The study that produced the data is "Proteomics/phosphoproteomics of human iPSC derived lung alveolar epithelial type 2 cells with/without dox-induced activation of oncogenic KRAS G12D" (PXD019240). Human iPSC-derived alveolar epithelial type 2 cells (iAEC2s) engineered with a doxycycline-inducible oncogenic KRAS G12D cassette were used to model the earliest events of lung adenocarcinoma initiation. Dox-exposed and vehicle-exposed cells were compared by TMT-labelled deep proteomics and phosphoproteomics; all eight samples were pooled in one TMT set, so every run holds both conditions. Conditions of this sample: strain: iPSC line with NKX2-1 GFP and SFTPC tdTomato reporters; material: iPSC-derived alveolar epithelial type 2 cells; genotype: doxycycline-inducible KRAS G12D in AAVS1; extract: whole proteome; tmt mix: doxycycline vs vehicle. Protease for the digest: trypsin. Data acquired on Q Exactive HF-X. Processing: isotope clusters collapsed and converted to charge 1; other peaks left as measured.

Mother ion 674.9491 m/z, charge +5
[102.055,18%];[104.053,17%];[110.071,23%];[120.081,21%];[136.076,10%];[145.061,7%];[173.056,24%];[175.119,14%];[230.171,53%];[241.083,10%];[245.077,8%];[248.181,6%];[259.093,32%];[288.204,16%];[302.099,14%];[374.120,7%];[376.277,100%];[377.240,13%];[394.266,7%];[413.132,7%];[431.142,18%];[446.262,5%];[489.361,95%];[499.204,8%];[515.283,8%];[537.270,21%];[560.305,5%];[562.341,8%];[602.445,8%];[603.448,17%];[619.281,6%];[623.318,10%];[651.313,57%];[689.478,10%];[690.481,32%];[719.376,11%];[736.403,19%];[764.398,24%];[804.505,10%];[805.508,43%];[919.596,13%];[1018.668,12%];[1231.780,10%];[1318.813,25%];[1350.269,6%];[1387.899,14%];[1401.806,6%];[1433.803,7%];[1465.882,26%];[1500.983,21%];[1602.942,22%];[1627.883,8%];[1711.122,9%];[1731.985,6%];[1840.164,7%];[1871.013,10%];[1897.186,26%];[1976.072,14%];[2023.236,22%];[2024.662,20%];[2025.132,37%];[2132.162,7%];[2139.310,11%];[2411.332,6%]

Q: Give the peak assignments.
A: 376.277: y1; 562.341: y3; 919.596: y4; 1018.668: y5; 1231.780: y7; 1318.813: y8; 1465.882: y9; 1602.942: y10; 1731.985: y11; 377.240: b1; 537.270: b2; 651.313: b3; 764.398: b4; 623.318: a3; 736.403: a4; 102.055: immonium E; 104.053: immonium M; 110.071: immonium H; 120.081: immonium F; 230.171: cleaved tag

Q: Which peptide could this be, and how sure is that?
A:
  [TMT6plex]-FC[Carbamidomethyl]NIMGSSNGVDQEHFSNVVK[TMT6plex]GEK[TMT6plex] (prob. 99%)

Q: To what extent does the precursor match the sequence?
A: Expected m/z 674.9484; deviation +1.1 ppm.

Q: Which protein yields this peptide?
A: Tropomodulin-3 (TMOD3, Q9NYL9), residues 149 to 172.